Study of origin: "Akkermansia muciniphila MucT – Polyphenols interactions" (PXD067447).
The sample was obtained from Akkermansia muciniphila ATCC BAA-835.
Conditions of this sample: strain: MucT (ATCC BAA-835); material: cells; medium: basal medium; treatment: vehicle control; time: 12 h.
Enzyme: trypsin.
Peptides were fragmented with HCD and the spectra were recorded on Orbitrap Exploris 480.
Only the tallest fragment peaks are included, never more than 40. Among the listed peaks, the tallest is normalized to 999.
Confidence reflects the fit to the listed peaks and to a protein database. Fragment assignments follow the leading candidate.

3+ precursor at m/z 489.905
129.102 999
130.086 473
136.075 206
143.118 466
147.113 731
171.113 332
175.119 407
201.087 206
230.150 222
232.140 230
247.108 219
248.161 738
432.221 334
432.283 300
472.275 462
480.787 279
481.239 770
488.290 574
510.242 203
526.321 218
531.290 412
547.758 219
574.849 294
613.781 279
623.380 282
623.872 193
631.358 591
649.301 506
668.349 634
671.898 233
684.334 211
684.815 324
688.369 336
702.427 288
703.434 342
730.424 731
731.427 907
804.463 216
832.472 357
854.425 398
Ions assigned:
143.12 → a(2)
171.11 → b(2)
175.12 → y(1)
232.14 → y(2)
432.22 → y(4)
531.29 → y(5)
547.76 → y(9)-17^2+
613.78 → y(10)^2+
649.30 → y(11)^2+
668.35 → y(6)
684.82 → y(12)^2+
854.43 → y(7)
Shortlist:
1. VAADQEWHVAEGR 99%
Intensity explained: 28%
Cleavages seen: 9 of 12
Protein's organism: Akkermansia muciniphila
Neutral mass: 1466.693 Da
Order not shown by the fragments: D4-E6, A10-E11